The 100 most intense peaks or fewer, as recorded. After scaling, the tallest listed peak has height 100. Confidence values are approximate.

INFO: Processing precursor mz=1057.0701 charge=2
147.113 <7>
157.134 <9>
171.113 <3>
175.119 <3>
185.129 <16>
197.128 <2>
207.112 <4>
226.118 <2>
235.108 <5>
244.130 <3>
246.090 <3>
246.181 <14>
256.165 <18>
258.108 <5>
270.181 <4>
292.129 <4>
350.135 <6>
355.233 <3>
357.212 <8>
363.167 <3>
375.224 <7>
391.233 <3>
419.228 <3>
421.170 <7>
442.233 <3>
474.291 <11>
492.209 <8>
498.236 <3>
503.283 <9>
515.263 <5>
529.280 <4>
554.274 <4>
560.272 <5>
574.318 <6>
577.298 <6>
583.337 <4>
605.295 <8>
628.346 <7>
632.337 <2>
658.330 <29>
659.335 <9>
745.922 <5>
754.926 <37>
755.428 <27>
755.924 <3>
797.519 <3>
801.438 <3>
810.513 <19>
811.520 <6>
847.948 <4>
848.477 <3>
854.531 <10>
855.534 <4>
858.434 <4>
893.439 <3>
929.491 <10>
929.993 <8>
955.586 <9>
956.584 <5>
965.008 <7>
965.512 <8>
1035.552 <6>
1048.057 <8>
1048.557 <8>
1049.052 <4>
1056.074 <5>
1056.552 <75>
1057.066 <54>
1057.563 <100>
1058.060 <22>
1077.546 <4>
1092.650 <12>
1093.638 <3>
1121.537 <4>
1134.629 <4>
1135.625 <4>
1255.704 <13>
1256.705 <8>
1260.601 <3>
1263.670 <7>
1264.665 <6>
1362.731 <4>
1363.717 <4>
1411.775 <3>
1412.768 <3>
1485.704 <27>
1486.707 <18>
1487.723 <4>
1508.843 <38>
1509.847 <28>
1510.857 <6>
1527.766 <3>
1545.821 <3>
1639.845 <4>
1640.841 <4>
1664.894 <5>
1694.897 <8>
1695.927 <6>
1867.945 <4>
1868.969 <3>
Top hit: AIAYGEPGVYHTGPLIVEVK - 0.99
Calculated monoisotopic mass: 2112.1255 Da | Precursor error: +0.0 ppm | Matched intensity: 64% | Bonds covered: 14 of 19 | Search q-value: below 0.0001 | Source protein: Sialate O-acetylesterase domain-containing protein (NEMVEDRAFT_v1g103646, A7S3W8) | Location: 392-411 | Taxon: Nematostella vectensis
Peak assignments:
- y(1), 147.113
- y(2), 246.181
- y(3), 375.224
- y(4), 474.291
- y(7), 797.519
- y(8), 854.531
- y(9), 955.586
- y(10), 1092.650
- y(11), 1255.704
- y(11)^2, 628.346
- y(13), 1411.775
- y(14), 1508.843
- y(14)^2, 754.926
- y(16), 1694.897
- y(16)^2, 847.948
- y(17)^2, 929.491
- y(18)^2, 965.008
- b(2), 185.129
- b(3), 256.165
- b(4), 419.228
- b(6), 605.295
- b(9), 858.434
- b(16), 1639.845
- b(18), 1867.945
- y(3)-18, 357.212
- y(14)-18^2, 745.922
- a(2), 157.134
- a(4), 391.233
- a(6), 577.298
- parent-18^2, 1048.057
- parent^2, 1057.066
- internal-AY-28, 207.112
- internal-AY, 235.108
- internal-AYG, 292.129
- internal-YGE, 350.135
- internal-AYGE, 421.170
- internal-PGVYH, 554.274
- y(14)^2 iso1, 755.428
- y(14)^2 iso2, 755.924
- y(8) iso1, 855.534
- y(17)^2 iso1, 929.993
- y(9) iso1, 956.584
- y(18)^2 iso1, 965.512
- parent-18^2 iso1, 1048.557
- parent-18^2 iso2, 1049.052
- parent^2 iso1, 1057.563
- parent^2 iso2, 1058.060
- y(11) iso1, 1256.705
- y(13) iso1, 1412.768
- y(14) iso1, 1509.847
- y(14) iso2, 1510.857
- b(16) iso1, 1640.841

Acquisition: Organism: Nematostella vectensis. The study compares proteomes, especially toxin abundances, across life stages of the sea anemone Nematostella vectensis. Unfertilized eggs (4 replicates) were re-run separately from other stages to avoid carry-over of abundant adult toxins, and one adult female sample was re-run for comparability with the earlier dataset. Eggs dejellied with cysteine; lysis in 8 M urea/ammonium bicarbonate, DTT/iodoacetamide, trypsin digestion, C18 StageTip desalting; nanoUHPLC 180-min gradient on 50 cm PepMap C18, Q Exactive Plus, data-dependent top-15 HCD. Digestion enzyme: trypsin. The experiment used HCD for fragmentation.